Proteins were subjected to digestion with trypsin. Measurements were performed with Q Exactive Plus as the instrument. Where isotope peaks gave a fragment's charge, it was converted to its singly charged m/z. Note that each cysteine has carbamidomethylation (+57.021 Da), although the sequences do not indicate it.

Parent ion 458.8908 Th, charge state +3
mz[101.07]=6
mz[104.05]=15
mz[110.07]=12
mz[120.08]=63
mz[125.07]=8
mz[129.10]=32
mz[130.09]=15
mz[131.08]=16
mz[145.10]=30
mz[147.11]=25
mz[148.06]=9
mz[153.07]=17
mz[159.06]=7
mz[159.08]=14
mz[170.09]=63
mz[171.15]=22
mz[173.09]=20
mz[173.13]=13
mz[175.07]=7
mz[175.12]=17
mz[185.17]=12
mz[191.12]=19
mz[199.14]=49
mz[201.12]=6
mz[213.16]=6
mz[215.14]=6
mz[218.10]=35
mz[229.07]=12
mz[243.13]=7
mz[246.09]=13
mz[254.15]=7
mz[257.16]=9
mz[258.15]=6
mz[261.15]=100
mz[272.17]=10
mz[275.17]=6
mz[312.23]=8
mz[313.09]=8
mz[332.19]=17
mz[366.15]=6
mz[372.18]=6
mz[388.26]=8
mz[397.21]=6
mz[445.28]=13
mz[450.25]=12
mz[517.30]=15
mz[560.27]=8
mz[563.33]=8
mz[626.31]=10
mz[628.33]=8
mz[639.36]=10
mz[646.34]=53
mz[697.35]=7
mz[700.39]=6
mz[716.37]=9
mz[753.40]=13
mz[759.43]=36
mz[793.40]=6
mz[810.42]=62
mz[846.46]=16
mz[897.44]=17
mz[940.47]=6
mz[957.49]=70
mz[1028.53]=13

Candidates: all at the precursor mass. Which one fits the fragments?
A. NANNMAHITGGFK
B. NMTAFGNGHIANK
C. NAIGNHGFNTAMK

B
For the b and y ions, the match counts are 2 for A, 10 for B and 2 for C.

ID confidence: 99%
Fragment matches: 104.05: Imm-M; 110.07: Imm-H; 120.08: Imm-F; 129.10: y1-H2O; 130.09: y1-NH3; 131.08: y2 2+; 147.11: y1; 218.10: a2; 229.07: b2-NH3; 246.09: b2; 332.19: y3; 366.15: GNGH internal; 397.21: y8-NH3 2+; 445.28: y4; 639.36: y6; 753.40: y7; 793.40: y8-NH3; 810.42: y8; 940.47: y9-NH3; 957.49: y9; 1028.53: y10